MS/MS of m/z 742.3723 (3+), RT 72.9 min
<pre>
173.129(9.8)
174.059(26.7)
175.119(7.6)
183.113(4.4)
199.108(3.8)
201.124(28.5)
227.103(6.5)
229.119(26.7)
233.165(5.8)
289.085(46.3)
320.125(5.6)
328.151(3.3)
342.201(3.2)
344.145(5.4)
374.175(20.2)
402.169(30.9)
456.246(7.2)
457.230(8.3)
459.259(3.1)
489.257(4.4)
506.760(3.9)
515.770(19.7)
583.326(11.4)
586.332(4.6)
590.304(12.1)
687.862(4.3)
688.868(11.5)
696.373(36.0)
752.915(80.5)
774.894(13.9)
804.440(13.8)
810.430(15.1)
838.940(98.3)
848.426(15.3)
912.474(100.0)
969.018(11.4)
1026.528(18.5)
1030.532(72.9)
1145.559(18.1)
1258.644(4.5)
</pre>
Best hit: (+42.01)-MDLFGDLPEPERAPRPSAGK
Conf.: 90%
Modified residues: acetylation on the N-terminus; Calculated mass: 2224.0947 Da; Error: +0.2 ppm; Backbone bonds with an ion: 9 of 19; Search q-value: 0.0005; Protein: Integrin-linked kinase-associated serine/threonine phosphatase 2C (Ilkap, Q8R0F6); Position in protein: 1-20; Taxon: Mus musculus; Precursor neutral mass: 2224.095 Da
Peak identities:
459.259  y5
583.326  y11^2+
696.373  y13^2+
752.915  y14^2+
810.430  y15^2+
838.940  y16^2+
912.474  y17^2+
969.018  y18^2+
1026.528  y19^2+
174.059  b1
289.085  b2
402.169  b3
687.862  y13-17^2+
374.175  a3
199.108  internal PE-28
201.124  internal DL-28
227.103  internal PE
229.119  internal DL
320.125  internal FGD

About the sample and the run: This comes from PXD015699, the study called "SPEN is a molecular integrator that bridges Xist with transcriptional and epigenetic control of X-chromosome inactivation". The sample derives from Mus musculus. Sample details: material: nuclear extract; extract: GFP-trap immunoprecipitate. The protease here was trypsin. The fragmentation method was HCD, and the measurements were made on Q Exactive HF-X.